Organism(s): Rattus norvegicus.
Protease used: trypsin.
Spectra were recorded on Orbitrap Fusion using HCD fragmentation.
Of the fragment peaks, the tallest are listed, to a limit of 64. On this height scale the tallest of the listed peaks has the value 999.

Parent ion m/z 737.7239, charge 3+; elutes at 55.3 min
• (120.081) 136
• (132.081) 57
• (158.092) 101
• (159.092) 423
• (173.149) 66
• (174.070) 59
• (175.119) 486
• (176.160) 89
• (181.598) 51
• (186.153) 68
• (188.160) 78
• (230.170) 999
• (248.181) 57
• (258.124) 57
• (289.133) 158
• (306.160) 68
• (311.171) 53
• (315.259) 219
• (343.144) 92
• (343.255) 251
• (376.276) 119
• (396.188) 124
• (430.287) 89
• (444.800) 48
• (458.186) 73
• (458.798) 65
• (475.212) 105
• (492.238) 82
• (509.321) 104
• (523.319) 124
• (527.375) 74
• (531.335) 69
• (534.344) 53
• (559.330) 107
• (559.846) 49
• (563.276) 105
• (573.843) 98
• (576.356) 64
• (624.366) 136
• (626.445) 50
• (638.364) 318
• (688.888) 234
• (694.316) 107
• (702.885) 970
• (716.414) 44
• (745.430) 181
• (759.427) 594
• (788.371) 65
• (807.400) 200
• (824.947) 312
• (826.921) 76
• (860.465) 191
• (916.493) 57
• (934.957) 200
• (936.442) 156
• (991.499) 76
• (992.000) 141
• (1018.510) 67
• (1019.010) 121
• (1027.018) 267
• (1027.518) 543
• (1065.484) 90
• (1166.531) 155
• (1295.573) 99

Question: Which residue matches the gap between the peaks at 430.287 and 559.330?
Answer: The observed gap, 129.043, agrees with the residue mass of glutamate (E), 129.043.

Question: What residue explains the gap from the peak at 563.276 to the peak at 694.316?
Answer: Delta = 131.040; match: methionine (M) (residue mass 131.040).

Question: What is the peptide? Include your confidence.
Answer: (tmt)-LSEK(tmt)ETEELMAWMR
Reliability: confident, 99%

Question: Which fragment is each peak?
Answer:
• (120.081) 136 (?)
• (132.081) 57 (?)
• (158.092) 101 (y1-NH3+)
• (159.092) 423 (imm. W)
• (173.149) 66 (?)
• (174.070) 59 (?)
• (175.119) 486 (y1+)
• (176.160) 89 (?)
• (181.598) 51 (?)
• (186.153) 68 (?)
• (188.160) 78 (?)
• (230.170) 999 (tag ion)
• (248.181) 57 (?)
• (258.124) 57 (internal-AW)
• (289.133) 158 (y2-NH3+)
• (306.160) 68 (y2+)
• (311.171) 53 (?)
• (315.259) 219 (a1+)
• (343.144) 92 (?)
• (343.255) 251 (b1+)
• (376.276) 119 (?)
• (396.188) 124 (?)
• (430.287) 89 (b2+)
• (444.800) 48 (?)
• (458.186) 73 (?)
• (458.798) 65 (b4++)
• (475.212) 105 (y3-NH3+)
• (492.238) 82 (y3+)
• (509.321) 104 (?)
• (523.319) 124 (b5++)
• (527.375) 74 (?)
• (531.335) 69 (a3+)
• (534.344) 53 (?)
• (559.330) 107 (b3+)
• (559.846) 49 (?)
• (563.276) 105 (y4+)
• (573.843) 98 (b6++)
• (576.356) 64 (?)
• (624.366) 136 (?)
• (626.445) 50 (?)
• (638.364) 318 (b7++)
• (688.888) 234 (?)
• (694.316) 107 (y5+)
• (702.885) 970 (b8++)
• (716.414) 44 (?)
• (745.430) 181 (?)
• (759.427) 594 (b9++)
• (788.371) 65 (?)
• (807.400) 200 (y6+)
• (824.947) 312 (b10++)
• (826.921) 76 (y11++)
• (860.465) 191 (b11++)
• (916.493) 57 (?)
• (934.957) 200 (y13++)
• (936.442) 156 (y7+)
• (991.499) 76 (?)
• (992.000) 141 (?)
• (1018.510) 67 (?)
• (1019.010) 121 (?)
• (1027.018) 267 (?)
• (1027.518) 543 (?)
• (1065.484) 90 (y8+)
• (1166.531) 155 (y9+)
• (1295.573) 99 (y10+)

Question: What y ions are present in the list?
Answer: y1, y2, y3, y4, y5, y6, y7, y8, y9, y10, y11 and y13.